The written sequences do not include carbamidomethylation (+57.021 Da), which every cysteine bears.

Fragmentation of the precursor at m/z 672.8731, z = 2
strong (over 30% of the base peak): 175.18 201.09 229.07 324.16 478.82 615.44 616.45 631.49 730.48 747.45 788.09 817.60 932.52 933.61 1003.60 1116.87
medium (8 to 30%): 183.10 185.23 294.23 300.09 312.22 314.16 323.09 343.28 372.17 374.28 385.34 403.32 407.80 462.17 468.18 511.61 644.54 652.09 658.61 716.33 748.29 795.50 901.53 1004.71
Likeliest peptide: EVIADSVELTIR (99%)
Modifications: none
Monoisotopic mass: 1343.7296 Da
Precursor error: +1.5 ppm
Matched intensity: 56%
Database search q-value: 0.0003
Protein's organism: Methylorubrum extorquens
Precursor neutral mass: 1343.732 Da
Peak labels: 175.18 is y1, 201.09 is a2, 229.07 is b2, 314.16 is a3, 324.16 is b3-H2O, 372.17 is y3-NH3, 385.34 is a4, 615.44 is b6, 631.49 is y5, 730.48 is y6, 817.60 is y7, 932.52 is y8, 933.61 is y8 iso1, 1003.60 is y9, 1004.71 is y9 iso1, 1116.87 is y10

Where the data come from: In terms of species, the sample is from Methylorubrum extorquens PA1. Experimental condition: strain: PA1; material: bacterial cells. Proteolysis: trypsin. MS2 spectra: HCD, acquired on Orbitrap Fusion. Low-resolution MS/MS; allow 0.5 m/z on fragment masses.